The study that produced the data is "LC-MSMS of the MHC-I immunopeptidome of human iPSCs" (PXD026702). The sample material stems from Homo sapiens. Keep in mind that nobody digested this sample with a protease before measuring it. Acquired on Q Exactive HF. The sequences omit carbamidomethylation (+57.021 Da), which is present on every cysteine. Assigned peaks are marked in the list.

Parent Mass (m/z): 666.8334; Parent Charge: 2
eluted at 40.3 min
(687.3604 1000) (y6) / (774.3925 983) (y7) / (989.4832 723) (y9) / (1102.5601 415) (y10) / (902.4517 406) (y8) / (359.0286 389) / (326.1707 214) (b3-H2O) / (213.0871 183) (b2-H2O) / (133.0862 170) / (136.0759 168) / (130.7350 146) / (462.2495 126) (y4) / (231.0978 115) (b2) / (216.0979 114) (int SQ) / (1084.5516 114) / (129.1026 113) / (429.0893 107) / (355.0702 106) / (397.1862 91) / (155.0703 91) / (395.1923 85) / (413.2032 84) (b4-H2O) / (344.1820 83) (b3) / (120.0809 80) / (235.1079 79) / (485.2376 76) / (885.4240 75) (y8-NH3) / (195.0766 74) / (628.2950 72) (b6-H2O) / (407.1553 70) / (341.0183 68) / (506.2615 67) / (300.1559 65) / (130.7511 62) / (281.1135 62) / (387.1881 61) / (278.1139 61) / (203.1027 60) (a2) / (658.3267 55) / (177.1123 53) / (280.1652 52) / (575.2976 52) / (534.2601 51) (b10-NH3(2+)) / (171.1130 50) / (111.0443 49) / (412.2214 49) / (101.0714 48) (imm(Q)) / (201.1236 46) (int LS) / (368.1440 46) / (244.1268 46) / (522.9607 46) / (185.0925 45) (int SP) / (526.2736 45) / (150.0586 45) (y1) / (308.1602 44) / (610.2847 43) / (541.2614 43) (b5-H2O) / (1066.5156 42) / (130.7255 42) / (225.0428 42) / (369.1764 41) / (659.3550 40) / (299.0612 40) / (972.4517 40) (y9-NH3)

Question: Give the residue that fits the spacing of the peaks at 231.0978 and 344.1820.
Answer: The interval measures 113.0842 and matches leucine or isoleucine (L/I), residue mass 113.0841.

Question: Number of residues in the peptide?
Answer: The peptide is 12 residues long.

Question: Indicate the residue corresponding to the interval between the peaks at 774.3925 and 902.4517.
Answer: That is a gap of 128.0592, so it matches glutamine (Q) (residue mass 128.0586).

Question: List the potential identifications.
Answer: ETLSQSPQGRVM
Conf.: 99%

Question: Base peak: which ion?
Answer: The peak at m/z 687.3604 is assigned to y6, which represents the last 6 residues (PQGRVM), charge 1+.